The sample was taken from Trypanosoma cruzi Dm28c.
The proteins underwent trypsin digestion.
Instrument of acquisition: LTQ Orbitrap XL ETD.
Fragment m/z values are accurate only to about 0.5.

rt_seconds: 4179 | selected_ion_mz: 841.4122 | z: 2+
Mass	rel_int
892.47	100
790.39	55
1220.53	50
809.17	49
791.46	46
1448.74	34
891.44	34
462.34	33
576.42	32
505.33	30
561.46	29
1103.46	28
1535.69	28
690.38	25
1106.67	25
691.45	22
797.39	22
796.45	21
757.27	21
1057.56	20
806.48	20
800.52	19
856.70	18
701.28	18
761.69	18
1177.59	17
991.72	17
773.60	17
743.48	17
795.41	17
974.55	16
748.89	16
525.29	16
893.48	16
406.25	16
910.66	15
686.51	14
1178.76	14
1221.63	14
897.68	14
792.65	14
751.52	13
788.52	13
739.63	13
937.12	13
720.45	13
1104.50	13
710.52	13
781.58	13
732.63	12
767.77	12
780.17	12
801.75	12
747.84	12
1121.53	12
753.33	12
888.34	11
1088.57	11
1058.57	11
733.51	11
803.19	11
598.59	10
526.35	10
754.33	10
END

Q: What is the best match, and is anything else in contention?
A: {"(+42.01)-SFEVADVTTEVDLSK": "99%"}

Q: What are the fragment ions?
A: b3 406.25, y4 462.34, b4 505.33, y5 561.46, b5 576.42, y6 690.38, b7 790.39, y7 791.46, y7+i 792.65, b8 891.44, y8 892.47, y8+i 893.48, y9-NH3 or b9-H2O 974.55, y9 991.72, y10-H2O 1088.57, b10-H2O 1103.46, b10-H2O+i 1104.50, y10 1106.67, b10 1121.53, y11 1177.59, y11+i 1178.76, b11 1220.53, b11+i 1221.63, b13 1448.74, b14 1535.69

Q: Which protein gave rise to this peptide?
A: Uncharacterized protein (TCDM_06747, V5BBE5), residues 2 to 16.

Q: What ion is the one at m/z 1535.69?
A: Assignment for m/z 1535.69: b14, i.e. the first 14 residues (SFEVADVTTEVDLS), charge 1+.

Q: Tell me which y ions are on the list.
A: y4, y5, y6, y7, y8, y9, y10 and y11.